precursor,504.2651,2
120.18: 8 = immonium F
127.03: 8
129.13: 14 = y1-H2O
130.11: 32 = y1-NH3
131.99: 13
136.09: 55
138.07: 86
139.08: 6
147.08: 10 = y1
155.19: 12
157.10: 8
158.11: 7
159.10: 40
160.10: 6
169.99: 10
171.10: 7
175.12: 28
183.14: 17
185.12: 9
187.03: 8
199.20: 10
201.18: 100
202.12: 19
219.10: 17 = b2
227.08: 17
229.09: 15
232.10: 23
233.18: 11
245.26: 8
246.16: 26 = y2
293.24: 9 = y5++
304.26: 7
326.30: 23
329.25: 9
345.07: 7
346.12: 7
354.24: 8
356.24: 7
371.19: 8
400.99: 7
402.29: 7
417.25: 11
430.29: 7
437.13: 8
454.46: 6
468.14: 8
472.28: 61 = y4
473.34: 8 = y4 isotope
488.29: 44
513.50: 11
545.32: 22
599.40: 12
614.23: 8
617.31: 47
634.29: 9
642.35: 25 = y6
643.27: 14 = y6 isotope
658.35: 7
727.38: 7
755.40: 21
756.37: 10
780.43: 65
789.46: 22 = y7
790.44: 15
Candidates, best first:
#1 AM(ox)FGLPEVK (prob. 99%)
Elemental formula: C46H74N10O13S
Precursor mass error: -0.1 ppm
Matched intensity: 21%
Observed mass: 1006.516 Da
Order taken from the database: A1-M2, P6-E7

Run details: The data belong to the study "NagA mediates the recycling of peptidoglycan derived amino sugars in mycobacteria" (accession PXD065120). Organism: Mycolicibacterium smegmatis. Peptides were generated by digestion with trypsin. The instrument in this experiment was Orbitrap Fusion. Expect fragment mass errors of up to 0.5 m/z.